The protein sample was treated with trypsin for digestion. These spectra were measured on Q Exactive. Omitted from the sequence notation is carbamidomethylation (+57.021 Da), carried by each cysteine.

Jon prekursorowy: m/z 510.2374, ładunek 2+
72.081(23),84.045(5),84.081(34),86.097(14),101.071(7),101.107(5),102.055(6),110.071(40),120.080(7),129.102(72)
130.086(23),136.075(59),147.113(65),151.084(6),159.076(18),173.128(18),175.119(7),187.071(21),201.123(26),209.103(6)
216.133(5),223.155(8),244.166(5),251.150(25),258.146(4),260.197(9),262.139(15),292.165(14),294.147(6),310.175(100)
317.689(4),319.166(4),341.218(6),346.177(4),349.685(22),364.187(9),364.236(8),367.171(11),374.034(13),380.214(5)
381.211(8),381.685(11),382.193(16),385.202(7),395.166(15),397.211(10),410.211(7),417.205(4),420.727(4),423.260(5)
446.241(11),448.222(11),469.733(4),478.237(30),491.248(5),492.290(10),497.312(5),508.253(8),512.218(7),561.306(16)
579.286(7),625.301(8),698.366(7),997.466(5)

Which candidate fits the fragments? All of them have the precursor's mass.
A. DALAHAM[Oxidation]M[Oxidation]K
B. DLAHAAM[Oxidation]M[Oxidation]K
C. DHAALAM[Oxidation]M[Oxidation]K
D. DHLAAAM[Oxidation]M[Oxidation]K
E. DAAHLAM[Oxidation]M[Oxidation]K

E: DAAHLAM[Oxidation]M[Oxidation]K.

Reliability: very high
Interpreted peaks:
mz,ion
84.081,K-NH3 immonium
86.097,L/I immonium
101.107,K immonium
110.071,H immonium
129.102,y1-H2O
130.086,y1-NH3
147.113,y1
159.076,a2
187.071,b2
294.147,y2
349.685,y6-CH4SO²⁺
367.171,a4
381.685,y6²⁺
385.202,y7-CH4SO²⁺
395.166,b4
417.205,y7²⁺
448.222,y4-CH4SO
478.237,prec-CH4SO²⁺
508.253,b5
512.218,y4
561.306,y5-CH4SO
579.286,b6
625.301,y5
698.366,y6-CH4SO